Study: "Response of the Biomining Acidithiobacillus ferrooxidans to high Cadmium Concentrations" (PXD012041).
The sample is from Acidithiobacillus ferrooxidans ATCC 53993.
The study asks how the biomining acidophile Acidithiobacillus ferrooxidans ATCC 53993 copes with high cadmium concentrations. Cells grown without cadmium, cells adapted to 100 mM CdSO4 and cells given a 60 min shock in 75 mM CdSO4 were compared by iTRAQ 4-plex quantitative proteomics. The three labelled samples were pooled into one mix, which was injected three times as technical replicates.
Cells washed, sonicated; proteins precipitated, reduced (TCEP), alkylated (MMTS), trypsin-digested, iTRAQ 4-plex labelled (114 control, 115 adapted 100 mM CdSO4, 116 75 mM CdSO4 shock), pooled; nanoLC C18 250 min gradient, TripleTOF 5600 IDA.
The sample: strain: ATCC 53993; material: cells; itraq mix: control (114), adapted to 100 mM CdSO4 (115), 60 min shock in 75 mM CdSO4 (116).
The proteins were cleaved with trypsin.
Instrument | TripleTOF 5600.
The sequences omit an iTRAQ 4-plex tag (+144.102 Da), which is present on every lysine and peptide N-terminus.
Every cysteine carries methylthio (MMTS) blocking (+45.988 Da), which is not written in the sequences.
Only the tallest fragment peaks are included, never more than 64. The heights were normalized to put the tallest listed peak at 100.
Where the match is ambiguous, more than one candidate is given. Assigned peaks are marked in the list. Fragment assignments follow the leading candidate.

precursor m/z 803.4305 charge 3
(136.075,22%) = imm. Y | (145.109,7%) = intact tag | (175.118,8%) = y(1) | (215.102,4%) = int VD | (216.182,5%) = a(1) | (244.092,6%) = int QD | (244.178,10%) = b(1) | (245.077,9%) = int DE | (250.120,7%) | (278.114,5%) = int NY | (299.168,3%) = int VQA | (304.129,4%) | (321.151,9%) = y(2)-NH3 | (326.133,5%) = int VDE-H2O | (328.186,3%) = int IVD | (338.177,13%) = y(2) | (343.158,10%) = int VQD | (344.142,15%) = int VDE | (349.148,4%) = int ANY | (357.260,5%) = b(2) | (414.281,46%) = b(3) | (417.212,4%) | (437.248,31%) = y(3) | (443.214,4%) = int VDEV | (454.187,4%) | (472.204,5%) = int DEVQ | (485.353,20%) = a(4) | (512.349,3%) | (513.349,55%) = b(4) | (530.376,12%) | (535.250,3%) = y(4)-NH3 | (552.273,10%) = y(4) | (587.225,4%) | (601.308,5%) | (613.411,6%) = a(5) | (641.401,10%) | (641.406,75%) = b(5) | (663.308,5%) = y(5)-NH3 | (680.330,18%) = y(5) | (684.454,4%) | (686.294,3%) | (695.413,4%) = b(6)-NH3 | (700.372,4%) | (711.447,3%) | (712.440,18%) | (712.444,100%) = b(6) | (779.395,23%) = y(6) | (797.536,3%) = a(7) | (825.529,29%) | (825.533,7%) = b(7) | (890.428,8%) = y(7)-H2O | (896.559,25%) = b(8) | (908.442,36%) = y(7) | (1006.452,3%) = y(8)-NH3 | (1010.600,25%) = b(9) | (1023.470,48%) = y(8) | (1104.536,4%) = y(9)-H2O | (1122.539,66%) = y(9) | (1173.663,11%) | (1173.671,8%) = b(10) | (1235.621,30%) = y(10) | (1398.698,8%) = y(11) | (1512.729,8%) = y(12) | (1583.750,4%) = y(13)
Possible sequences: {"VLGVQALANYIVDEVQDVYR": 0.99}
Modifications: only the fixed ones | Elemental formula: C106[13C]3H174N27[15N]O33 | Mass error: -7.2 ppm | Matched intensity: 87% | Bonds covered: 19 of 19 | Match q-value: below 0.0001 | Taxon: Acidithiobacillus ferrooxidans | Measured neutral mass: 2407.270 Da | Order not fixed by the main ion series: none